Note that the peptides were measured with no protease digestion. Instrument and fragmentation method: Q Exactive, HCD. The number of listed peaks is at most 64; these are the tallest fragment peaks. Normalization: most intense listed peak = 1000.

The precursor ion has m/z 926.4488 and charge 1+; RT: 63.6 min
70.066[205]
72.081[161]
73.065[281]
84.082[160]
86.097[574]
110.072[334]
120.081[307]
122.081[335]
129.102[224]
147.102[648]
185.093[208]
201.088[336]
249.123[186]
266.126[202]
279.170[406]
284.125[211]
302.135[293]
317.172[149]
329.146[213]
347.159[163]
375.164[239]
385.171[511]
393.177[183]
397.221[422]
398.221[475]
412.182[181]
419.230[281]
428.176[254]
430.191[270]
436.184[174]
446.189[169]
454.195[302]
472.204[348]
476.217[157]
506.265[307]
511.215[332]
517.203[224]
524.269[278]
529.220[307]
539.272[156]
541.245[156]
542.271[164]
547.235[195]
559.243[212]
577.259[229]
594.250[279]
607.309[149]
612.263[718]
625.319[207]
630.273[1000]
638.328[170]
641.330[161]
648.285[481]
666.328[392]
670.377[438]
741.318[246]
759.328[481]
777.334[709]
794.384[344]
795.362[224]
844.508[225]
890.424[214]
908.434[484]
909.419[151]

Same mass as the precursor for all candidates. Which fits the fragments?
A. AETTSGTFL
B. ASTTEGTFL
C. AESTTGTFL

AETTSGTFL (A). Matches among the b and y ions: 8 for A, 4 for B and 5 for C.

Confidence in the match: 0.99
Assignments: 630.273 is b(7)-H2O; 777.334 is b(8)-H2O; 86.097 is imm. L/I; 385.171 is b(4)-H2O; 908.434 is prec-H2O; 648.285 is b(7); 279.170 is y(2); 472.204 is b(5)-H2O; 201.088 is b(2); 506.265 is y(5)-H2O; 529.220 is b(6)-H2O; 120.081 is imm. F; 302.135 is b(3); 419.230 is y(4)-H2O; 524.269 is y(5); 795.362 is b(8); 625.319 is y(6); 547.235 is b(6); 393.177 is SGTF internal; 347.159 is TTSG internal; 909.419 is prec-NH3; 607.309 is y(6)-H2O